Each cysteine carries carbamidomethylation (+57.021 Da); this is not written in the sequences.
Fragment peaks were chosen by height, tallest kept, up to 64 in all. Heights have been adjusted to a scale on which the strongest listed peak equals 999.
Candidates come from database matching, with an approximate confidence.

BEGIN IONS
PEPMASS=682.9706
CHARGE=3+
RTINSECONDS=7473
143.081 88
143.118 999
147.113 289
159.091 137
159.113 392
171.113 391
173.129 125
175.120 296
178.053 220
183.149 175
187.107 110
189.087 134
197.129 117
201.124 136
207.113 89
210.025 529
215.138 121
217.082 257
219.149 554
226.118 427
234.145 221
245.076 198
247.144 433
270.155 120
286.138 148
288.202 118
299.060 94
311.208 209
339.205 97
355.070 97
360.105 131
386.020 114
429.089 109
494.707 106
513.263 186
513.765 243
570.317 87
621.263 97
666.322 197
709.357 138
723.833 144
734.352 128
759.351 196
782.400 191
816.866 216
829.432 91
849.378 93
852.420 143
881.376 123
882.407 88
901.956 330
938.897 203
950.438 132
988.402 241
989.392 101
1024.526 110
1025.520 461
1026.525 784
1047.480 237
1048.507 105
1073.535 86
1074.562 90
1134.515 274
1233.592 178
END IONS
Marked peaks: 147.113 y_1; 234.145 y_2; 1073.535 y_8; 666.322 y_10++; 723.833 y_11++; 759.351 y_12++; 816.866 y_13++; 881.376 y_14++; 938.897 y_15++; 171.113 b_2; 286.138 b_3; 143.118 a_2; 360.105 internal-DED
Likeliest peptide: GLDEDADEEMLRYEFSK
Reliability: confident, 99%
Chemical formula: C87H131N21O34S
Precursor mass error: +0.6 ppm
Intensity explained: 25%
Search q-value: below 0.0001
Neutral mass: 2045.890 Da
Stretches of unproven order: G1-L2, M10-F15

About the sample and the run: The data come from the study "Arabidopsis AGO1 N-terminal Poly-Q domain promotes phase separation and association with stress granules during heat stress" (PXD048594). Source species: Arabidopsis thaliana. The sample: material: seedlings, GFP immunoprecipitate. Protein digestion was performed with trypsin. The mass spectrometer was Q Exactive Plus.